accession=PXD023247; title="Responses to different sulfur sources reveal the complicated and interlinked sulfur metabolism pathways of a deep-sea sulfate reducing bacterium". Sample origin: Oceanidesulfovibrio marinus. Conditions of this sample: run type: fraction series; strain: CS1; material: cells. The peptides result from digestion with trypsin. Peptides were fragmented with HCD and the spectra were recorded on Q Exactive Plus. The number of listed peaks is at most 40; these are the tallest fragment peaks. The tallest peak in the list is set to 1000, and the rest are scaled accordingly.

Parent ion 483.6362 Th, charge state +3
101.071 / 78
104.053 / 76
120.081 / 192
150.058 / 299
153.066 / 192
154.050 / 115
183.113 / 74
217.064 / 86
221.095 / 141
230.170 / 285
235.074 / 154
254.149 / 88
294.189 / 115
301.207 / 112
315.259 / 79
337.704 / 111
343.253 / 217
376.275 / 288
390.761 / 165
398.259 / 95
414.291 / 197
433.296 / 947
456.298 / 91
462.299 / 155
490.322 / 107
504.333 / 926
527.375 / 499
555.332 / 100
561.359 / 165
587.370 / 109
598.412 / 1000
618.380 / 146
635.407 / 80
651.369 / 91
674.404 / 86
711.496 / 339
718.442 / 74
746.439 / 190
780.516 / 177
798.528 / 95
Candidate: (tmt)-IAIALSM(ox)AGK(tmt) - 0.99
Formula: C59[13C]8H119N13[15N]2O17S
Bonds covered: 9 of 9
From protein: Iron-sulfur cluster carrier protein (DQK91_17290, A0A6P1ZEL3)
Protein positions: 58-67
Organism: Oceanidesulfovibrio marinus
Cleavage: one end was not made by the enzyme
Annotated peaks:
101.071 / 78 (n/a)
104.053 / 76 (Imm-M)
120.081 / 192 (n/a)
150.058 / 299 (n/a)
153.066 / 192 (n/a)
154.050 / 115 (n/a)
183.113 / 74 (n/a)
217.064 / 86 (internal-SM(ox)-H2O)
221.095 / 141 (n/a)
230.170 / 285 (intact tag)
235.074 / 154 (internal-SM(ox))
254.149 / 88 (n/a)
294.189 / 115 (n/a)
301.207 / 112 (n/a)
315.259 / 79 (a1)
337.704 / 111 (n/a)
343.253 / 217 (b1)
376.275 / 288 (y1)
390.761 / 165 (n/a)
398.259 / 95 (n/a)
414.291 / 197 (b2)
433.296 / 947 (y2)
456.298 / 91 (n/a)
462.299 / 155 (precursor-CH4SO+++)
490.322 / 107 (n/a)
504.333 / 926 (y3)
527.375 / 499 (b3)
555.332 / 100 (n/a)
561.359 / 165 (n/a)
587.370 / 109 (y4-CH4SO)
598.412 / 1000 (b4)
618.380 / 146 (n/a)
635.407 / 80 (n/a)
651.369 / 91 (y4)
674.404 / 86 (y5-CH4SO)
711.496 / 339 (b5)
718.442 / 74 (n/a)
746.439 / 190 (n/a)
780.516 / 177 (b6-H2O)
798.528 / 95 (b6)